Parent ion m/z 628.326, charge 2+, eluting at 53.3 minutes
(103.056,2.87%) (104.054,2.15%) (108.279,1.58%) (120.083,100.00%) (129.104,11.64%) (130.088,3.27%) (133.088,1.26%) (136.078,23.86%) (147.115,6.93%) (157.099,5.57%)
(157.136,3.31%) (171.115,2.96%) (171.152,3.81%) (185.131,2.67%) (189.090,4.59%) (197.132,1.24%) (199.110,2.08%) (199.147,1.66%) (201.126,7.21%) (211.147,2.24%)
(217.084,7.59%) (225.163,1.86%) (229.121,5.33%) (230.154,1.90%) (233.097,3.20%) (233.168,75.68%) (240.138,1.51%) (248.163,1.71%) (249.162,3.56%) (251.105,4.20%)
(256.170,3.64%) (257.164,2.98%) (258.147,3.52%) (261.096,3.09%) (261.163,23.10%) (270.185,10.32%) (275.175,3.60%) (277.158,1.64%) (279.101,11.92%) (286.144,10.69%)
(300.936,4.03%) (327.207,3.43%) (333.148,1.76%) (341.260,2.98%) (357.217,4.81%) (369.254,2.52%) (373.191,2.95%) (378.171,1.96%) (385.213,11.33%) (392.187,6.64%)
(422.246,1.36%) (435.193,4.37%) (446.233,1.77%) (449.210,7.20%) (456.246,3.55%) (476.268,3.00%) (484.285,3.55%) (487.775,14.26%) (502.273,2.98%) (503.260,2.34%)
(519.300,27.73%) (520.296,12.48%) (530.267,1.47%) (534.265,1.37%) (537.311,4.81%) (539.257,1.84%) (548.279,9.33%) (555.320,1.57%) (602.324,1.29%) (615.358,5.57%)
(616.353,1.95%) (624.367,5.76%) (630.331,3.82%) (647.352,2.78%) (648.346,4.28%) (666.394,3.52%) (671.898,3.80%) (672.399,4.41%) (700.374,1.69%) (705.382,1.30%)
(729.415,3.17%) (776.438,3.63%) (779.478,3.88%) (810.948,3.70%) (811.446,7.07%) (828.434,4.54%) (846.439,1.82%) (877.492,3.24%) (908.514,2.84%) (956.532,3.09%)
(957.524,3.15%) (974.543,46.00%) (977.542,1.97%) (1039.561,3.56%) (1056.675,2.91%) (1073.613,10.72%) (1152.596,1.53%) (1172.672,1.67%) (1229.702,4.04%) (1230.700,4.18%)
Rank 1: SEMELGTFLTK
Est. probability: 0.99
Matched intensity: 23% | Cleavages seen: 6 of 10 | Precursor neutral mass: 1254.637 Da | Stretches of unproven order: S1-E2, G6-L9
Marked peaks:
104.05	imm(M)
120.08	imm(F)
129.10	y1-H2O
130.09	y1-NH3
147.12	y1
189.09	a2
217.08	b2
230.15	y2-H2O
248.16	y2
666.39	y6
779.48	y7
908.51	y8
1039.56	y9
Further peaks fit a co-eluting peptide: FLYDLGVVPTKEPFQK [z=3] - b2 261.16, y2 275.18, y3 422.25, y4 519.30, b4 539.26, y5 648.35, y6 776.44, y7 877.49, y8 974.54, y9 1073.61, y11 1229.70

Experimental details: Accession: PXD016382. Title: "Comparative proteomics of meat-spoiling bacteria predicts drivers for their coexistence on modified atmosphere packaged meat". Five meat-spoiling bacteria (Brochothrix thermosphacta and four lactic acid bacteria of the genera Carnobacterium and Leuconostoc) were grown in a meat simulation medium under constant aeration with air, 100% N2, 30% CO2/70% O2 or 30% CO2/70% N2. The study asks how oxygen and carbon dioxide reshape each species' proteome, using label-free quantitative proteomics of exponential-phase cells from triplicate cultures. Sample details: material: bacterial cells; medium: meat simulation medium; time: exponential growth phase. The peptides result from digestion with trypsin. The spectra come from Q Exactive HF-X, and fragmentation was by HCD.